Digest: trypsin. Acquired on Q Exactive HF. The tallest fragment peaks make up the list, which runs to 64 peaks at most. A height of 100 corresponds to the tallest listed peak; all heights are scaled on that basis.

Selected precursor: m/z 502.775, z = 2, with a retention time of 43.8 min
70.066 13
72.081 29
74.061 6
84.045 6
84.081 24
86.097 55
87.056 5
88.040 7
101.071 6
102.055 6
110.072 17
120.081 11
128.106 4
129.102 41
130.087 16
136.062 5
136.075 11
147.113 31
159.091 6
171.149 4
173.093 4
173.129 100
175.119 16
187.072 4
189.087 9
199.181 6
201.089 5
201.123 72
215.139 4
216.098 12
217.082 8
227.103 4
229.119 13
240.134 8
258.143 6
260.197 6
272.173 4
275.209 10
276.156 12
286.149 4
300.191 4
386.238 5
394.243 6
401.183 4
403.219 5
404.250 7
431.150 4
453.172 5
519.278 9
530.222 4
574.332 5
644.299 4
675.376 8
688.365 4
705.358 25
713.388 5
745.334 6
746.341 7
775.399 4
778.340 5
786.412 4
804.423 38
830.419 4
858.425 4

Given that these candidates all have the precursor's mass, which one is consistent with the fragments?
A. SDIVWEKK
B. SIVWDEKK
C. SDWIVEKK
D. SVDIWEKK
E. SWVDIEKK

B
How many b and y ions match? 4 for A, 9 for B, 4 for C, 4 for D and 4 for E.

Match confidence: 99%
Identified fragments:
ion	m/z
a2	173.129
b2	201.123
imm(L/I)	86.097
y1-H2O	129.102
y6	804.423
y1	147.113
imm(V)	72.081
y5	705.358
imm(K-NH3)	84.081
y1-NH3	130.087
y2	275.209
y4	519.278
EK-H2O internal	240.134
y3	404.250
imm(D)	88.040
imm(W)	159.091
imm(E)	102.055
EK internal	258.143
imm(E-H2O)	84.045
y3-H2O	386.238
VWD internal	401.183
b7	858.425
b3	300.191
y6-H2O	786.412
VWDE internal	530.222
WDE internal	431.150